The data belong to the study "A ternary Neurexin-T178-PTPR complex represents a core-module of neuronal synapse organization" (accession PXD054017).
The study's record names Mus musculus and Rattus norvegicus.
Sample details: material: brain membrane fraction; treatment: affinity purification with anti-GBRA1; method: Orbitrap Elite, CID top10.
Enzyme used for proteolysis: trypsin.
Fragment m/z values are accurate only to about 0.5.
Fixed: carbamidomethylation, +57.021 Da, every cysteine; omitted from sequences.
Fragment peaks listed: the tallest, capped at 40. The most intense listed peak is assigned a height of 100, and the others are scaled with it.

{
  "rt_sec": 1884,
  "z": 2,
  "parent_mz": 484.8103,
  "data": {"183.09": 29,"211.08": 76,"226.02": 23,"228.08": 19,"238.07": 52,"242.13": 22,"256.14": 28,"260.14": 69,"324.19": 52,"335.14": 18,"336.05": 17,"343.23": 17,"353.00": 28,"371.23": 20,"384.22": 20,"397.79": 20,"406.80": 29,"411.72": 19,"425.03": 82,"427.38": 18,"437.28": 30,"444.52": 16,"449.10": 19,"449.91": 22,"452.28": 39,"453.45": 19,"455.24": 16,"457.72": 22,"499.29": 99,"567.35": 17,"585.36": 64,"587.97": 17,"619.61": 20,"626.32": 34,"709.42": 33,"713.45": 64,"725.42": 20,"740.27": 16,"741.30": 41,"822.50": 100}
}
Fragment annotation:
- 822.50: b7
- 499.29: b4
- 260.14: y2
- 713.45: y6
- 585.36: y5
- 238.07: b2-H2O
- 709.42: b6
- 406.80: y7^2+
- 256.14: b2
- 242.13: y2-H2O
- 384.22: b3
- 411.72: b7^2+
- 228.08: a2
- 567.35: y5-H2O
Putative peptide: [Formyl]-KVKDPLIK
Probability: 65%
Other possibilities: K[Formyl]VKDPLIK (15%)
The site of the modification is ambiguous.
From protein: Gamma-aminobutyric acid receptor subunit alpha-1 (Gabra1, P62812); Residues: 355-362; Organism: Mus musculus; Measured neutral mass: 967.606 Da